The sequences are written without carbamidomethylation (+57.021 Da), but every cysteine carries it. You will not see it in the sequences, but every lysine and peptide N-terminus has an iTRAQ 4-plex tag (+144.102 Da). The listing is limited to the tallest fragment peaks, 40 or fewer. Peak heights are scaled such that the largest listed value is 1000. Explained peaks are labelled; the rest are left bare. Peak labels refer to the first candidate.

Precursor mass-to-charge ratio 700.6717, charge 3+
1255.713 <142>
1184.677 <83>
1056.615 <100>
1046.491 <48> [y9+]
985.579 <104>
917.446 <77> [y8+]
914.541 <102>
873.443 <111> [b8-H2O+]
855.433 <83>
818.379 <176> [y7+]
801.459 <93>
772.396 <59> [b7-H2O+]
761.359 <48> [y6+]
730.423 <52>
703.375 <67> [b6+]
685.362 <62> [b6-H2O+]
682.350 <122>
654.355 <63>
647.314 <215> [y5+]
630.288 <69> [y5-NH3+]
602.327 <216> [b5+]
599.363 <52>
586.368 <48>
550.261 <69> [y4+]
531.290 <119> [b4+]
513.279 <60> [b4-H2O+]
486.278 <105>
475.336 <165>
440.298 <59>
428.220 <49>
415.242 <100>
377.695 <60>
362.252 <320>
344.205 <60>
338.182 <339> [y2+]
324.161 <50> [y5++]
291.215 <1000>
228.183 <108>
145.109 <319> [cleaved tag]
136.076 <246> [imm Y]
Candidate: IDSAATSTYEVGNPPDYR
Match confidence: 0.99
PTMs: only the fixed ones
Formula: C88[13C]3H138N23[15N]O33
Calculated mass: 2098.9929 Da
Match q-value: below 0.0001
From protein: Low molecular weight phosphotyrosine protein phosphatase (Acp1, Q9D358)
Location: 42-59
Organism: Mus musculus
Stretches of unproven order: I1-A4, S7-Y9, P15-D16, Y17-R18

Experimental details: Organism: Mus musculus. Conditions of this sample: material: sperm; itraq mix: Cmtm4 knockout and wild type. Proteins were digested with trypsin. Recorded on Q Exactive.